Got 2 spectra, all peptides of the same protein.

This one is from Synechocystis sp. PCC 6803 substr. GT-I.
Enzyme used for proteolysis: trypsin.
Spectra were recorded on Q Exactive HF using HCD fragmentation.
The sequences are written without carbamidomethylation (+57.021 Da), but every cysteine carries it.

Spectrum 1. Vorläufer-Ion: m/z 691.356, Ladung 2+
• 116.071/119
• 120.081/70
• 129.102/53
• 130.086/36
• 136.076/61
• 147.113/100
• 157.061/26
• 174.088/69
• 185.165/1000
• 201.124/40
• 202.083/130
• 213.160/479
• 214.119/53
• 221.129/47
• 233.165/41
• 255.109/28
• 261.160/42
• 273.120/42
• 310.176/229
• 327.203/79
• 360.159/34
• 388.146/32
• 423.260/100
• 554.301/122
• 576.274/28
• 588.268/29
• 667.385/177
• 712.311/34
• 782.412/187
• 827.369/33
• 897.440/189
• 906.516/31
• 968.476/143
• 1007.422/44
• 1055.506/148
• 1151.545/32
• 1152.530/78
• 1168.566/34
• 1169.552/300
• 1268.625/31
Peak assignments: 147.11 y1 +K | 310.18 y2 +Y | 423.26 y3 +I | 554.30 y4 +M | 667.39 y5 +L | 782.41 y6 +N[Deamidated] | 897.44 y7 +D | 968.48 y8 +A | 1055.51 y9 +S | 1169.55 y10 +N | 1268.63 y11 +V | 213.16 b2 +LV | 327.20 b3 +N | 129.10 y1-H2O | 130.09 y1-NH3 | 1151.55 y10-H2O | 1152.53 y10-NH3 | 576.27 y10-H2O^2+ | 185.17 a2 | 174.09 internal NS-CO | 202.08 internal NS | 214.12 internal VN | 255.11 internal NSA-H2O | 273.12 internal NSA | 360.16 internal N[Deamidated]LM | 388.15 internal NSAD | 136.08 imm(Y)
Peptide candidates:
* LVNSADN[Deamidated]LMIYK [99%]

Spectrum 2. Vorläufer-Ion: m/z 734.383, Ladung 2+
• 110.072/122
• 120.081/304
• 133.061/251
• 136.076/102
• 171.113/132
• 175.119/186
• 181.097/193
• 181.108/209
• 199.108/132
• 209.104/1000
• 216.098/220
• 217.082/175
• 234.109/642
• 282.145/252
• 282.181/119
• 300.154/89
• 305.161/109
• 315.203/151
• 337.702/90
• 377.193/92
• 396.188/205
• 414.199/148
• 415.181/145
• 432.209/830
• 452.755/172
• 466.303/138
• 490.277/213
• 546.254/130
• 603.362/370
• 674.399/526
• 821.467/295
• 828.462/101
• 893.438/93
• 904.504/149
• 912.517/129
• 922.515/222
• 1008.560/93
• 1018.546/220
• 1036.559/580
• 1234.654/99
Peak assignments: 133.06 y1 +N | 234.11 y2 +T | 432.21 y4 +PT | 546.25 y5 +N | 209.10 b2 +HA | 377.19 b4 +PA | 490.28 b5 +L | 603.36 b6 +L | 674.40 b7 +A | 337.70 b7^2+ | 821.47 b8 +F | 922.52 b9 +T | 1036.56 b10 +N | 1234.65 b12 +PT | 216.10 y2-H2O | 217.08 y2-NH3 | 414.20 y4-H2O | 415.18 y4-NH3 | 904.50 b9-H2O | 452.76 b9-H2O^2+ | 1018.55 b10-H2O | 181.11 a2 | 1008.56 a10 | 171.11 internal PT-CO | 181.10 internal PT-H2O | 199.11 internal PT | 282.15 internal PTT-H2O | 282.18 internal PAL | 300.15 internal PTT | 466.30 internal PALLA | 110.07 imm(H) | 120.08 imm(F)
Peptide candidates:
* HAPALLAFTNPTTN [99%]

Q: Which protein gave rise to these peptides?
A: Glutamine synthetase (glnA, P77961).

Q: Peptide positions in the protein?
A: LVNSADNLMIYK (231-242), HAPALLAFTNPTTN (307-320).

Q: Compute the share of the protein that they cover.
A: Sequence coverage is 5% (26 of 473 residues).